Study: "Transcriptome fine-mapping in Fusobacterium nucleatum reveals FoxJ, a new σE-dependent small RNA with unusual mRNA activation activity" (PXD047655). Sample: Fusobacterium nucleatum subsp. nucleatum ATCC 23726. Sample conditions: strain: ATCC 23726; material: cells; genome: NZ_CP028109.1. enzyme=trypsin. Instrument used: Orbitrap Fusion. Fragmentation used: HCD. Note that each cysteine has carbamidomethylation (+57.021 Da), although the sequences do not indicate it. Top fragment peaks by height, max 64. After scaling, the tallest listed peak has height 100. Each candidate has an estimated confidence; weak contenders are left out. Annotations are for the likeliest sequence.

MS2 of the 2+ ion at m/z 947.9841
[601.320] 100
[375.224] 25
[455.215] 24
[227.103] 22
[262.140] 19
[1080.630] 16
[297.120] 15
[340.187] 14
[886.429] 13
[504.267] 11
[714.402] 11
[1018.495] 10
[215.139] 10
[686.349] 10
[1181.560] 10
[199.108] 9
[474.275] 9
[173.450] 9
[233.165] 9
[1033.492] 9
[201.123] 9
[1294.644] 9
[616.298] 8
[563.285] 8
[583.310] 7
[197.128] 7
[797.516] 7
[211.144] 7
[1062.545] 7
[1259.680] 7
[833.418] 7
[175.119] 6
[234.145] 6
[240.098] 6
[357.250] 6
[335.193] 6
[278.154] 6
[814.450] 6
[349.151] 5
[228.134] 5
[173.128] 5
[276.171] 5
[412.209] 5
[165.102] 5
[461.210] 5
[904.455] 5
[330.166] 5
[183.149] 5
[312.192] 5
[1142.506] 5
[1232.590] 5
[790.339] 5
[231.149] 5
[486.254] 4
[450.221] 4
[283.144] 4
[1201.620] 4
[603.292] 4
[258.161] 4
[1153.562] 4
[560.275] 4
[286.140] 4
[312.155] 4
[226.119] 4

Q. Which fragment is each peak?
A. internal IP-CO at 183.149, internal PE-CO at 199.108, internal IP at 211.144, internal PE at 227.103, b2-H2O at 258.161, y2 at 262.140, b2 at 276.171, internal IPE at 340.187, internal ANY at 349.151, y3 at 375.224, internal PELD at 455.215, y4-H2O at 486.254, y4 at 504.267, b5 at 563.285, y5-H2O at 583.310, y5 at 601.320, y6 at 714.402, b8 at 833.418, b9 at 904.455, b10 at 1018.495, y9 at 1062.545, a11 at 1153.562, b11 at 1181.560, b12 at 1294.644

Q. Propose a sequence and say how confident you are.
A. KFTADGNVANYIPELDK (confident)

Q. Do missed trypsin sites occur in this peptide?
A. 1: after K1.

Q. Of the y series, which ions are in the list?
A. y2, y3, y4, y5, y6 and y9.

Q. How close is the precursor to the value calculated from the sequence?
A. Using the theoretical m/z of 947.9809, one obtains an error of +3.4 ppm.

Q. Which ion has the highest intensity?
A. The identity of the m/z 601.320 peak is y5: the last 5 residues (PELDK), charge 1+.